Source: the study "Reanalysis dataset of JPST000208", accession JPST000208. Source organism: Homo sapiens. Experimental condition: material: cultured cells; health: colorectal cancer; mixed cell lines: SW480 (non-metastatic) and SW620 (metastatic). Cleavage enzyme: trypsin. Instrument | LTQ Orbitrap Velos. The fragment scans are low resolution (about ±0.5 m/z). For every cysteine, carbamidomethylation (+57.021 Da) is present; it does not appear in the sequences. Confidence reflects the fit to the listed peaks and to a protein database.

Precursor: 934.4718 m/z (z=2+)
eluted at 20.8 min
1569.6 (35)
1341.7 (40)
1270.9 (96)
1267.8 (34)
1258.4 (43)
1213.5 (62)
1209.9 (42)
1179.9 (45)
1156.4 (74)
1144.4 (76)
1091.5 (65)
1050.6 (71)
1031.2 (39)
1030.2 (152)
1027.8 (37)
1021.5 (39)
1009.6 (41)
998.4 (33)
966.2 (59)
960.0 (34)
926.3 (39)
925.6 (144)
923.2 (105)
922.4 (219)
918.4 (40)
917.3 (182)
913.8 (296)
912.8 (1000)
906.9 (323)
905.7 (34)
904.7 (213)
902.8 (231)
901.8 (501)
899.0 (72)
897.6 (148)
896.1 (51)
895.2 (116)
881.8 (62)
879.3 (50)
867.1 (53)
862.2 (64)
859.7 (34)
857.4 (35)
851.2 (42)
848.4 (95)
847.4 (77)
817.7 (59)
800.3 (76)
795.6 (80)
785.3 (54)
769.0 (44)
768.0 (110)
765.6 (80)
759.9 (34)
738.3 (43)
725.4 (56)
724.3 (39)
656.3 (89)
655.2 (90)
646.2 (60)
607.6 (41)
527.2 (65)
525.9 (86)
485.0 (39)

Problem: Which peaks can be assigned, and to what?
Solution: 527.2 (y4+) | 785.3 (y6+) | 922.4 (y7+) | 1050.6 (y8+) | 525.9 (y8++) | 655.2 (y10++) | 768.0 (y12++) | 1341.7 (b11+) | 800.3 (b7-H2O+) | 925.6 (p-H2O++) | 923.2 (y7+ iso1)

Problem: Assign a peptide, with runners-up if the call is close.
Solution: SFVPEEEKHEERVPR
Posterior probability: 0.99

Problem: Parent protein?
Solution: PHD finger protein 14 (PHF14, O94880), residues 835 to 849.

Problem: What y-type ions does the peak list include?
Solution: y4, y6, y7, y8, y10 and y12.

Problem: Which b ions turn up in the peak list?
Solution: b11.